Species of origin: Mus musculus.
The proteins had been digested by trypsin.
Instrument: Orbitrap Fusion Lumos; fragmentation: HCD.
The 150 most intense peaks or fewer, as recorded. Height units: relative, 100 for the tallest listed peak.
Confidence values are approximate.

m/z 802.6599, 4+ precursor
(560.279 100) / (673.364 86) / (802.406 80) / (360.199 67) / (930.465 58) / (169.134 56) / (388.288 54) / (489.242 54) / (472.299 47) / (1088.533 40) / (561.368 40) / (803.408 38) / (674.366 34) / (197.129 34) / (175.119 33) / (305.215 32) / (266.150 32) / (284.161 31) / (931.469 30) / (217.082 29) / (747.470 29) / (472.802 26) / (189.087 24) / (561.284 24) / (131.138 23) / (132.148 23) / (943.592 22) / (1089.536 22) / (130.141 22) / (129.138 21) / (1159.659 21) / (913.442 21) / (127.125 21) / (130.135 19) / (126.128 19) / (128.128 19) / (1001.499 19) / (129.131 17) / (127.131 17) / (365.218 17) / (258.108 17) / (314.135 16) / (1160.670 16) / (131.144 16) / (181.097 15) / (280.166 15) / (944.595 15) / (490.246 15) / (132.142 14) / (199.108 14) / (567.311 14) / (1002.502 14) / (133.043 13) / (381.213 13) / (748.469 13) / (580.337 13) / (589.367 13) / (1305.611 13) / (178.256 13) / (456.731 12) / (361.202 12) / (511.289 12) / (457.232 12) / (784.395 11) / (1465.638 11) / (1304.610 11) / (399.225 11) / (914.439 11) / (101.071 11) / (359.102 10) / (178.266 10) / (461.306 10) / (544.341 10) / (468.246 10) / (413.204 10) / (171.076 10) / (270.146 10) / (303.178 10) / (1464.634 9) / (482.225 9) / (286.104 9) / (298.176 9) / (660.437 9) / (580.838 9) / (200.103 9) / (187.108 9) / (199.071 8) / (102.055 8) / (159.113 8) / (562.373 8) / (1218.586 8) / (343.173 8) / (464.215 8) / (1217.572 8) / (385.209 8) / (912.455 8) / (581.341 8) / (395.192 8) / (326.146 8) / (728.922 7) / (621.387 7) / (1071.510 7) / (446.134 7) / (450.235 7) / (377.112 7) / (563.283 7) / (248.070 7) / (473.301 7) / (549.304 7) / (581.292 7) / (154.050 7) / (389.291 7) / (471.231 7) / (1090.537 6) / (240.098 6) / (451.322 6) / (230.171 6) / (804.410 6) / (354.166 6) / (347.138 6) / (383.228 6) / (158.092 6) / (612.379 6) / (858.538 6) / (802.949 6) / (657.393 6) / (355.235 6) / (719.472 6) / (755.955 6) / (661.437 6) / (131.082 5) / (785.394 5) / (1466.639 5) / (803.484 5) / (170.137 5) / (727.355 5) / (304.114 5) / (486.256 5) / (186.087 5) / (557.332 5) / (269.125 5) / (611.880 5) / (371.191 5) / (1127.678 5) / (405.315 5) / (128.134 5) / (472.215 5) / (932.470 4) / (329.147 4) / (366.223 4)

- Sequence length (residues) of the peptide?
  It has 27 residues.

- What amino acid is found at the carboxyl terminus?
  R, that is, arginine.

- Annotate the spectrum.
  175.119 [y1 +R], 303.178 [y2 +Q], 360.199 [y3 +G], 489.242 [y4 +E], 560.279 [y5 +A], 673.364 [y6 +L], 930.465 [y8 +QE], 1001.499 [y9 +A], 1088.533 [y10 +S], 1217.572 [y11 +E], 1304.610 [y12 +S], 1464.634 [y13 +C[Carbamidomethyl]], 217.082 [b2 +SE], 314.135 [b3 +P], 413.204 [b4 +V], 1159.659 [b8], 580.337 [b8^2], 728.922 [b11^2 +PTV], 158.092 [y1-17], 343.173 [y3-17], 471.231 [y4-18], 472.215 [y4-17], 784.395 [y7-18], 912.455 [y8-18], 913.442 [y8-17], 456.731 [y8-18^2], 1071.510 [y10-17], 199.071 [b2-18], 395.192 [b4-18], 482.225 [b5-18], 581.292 [b6-18], 189.087 [a2], 385.209 [a4], 159.113 [internal VS-28], 169.134 [internal PV-28], 181.097 [internal PT-18], 186.087 [internal GQ], 187.108 [internal VS], 197.129 [internal PV], 199.108 [internal PT], 200.103 [internal AQ], 240.098 [internal QE-18], 248.070 [internal C[Carbamidomethyl]S], 258.108 [internal QE], 266.150 [internal PVS-18], 280.166 [internal PTV-18], 284.161 [internal PVS], 286.104 [internal SES-18], 298.176 [internal PTV], 304.114 [internal SES], 329.147 [internal AQE], 347.138 [internal SVC[Carbamidomethyl]], 359.102 [internal C[Carbamidomethyl]SE-18], 371.191 [internal QEL], 377.112 [internal C[Carbamidomethyl]SE], 383.228 [internal PVSV], 399.225 [internal PTVT], 486.256 [internal PTVTS], 511.289 [internal PVSVQ], 561.368 [internal QK[TMTpro]], 660.437 [internal VQK[TMTpro]], 747.470 [internal SVQK[TMTpro]], 943.592 [internal PVSVQK[TMTpro]], 101.071 [Q immonium], 102.055 [E immonium], 133.043 [C(cam) immonium], 305.215 [intact tag], 126.128 [tag reporter], 127.125 [tag reporter], 127.131 [tag reporter], 128.128 [tag reporter], 128.134 [tag reporter], 129.131 [tag reporter], 129.138 [tag reporter], 130.135 [tag reporter], 130.141 [tag reporter], 131.138 [tag reporter], 131.144 [tag reporter], 132.142 [tag reporter], 132.148 [tag reporter], 170.137 [internal PV-28 13C], 361.202 [y3 13C], 457.232 [y8-18^2 13C], 490.246 [y4 13C], 561.284 [y5 13C], 562.373 [internal QK[TMTpro] 13C], 580.838 [b8^2 13C], 581.341 [b8^2 13C2], 661.437 [internal VQK[TMTpro] 13C], 674.366 [y6 13C], 748.469 [internal SVQK[TMTpro] 13C], 785.394 [y7-18 13C], 914.439 [y8-17 13C], 931.469 [y8 13C], 932.470 [y8 13C2], 944.595 [internal PVSVQK[TMTpro] 13C], 1002.502 [y9 13C], 1089.536 [y10 13C], 1090.537 [y10 13C2], 1160.670 [b8 13C], 1218.586 [y11 13C], 1305.611 [y12 13C], 1465.638 [y13 13C], 1466.639 [y13 13C2]

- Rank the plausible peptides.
  SEPVSVQK[TMTpro]PTVTSVC[Carbamidomethyl]SESAQELAEGQR (confidence 0.99)

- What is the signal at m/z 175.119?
  The ion at m/z 175.119 is y1, corresponding to the last residue (R), charge 1+.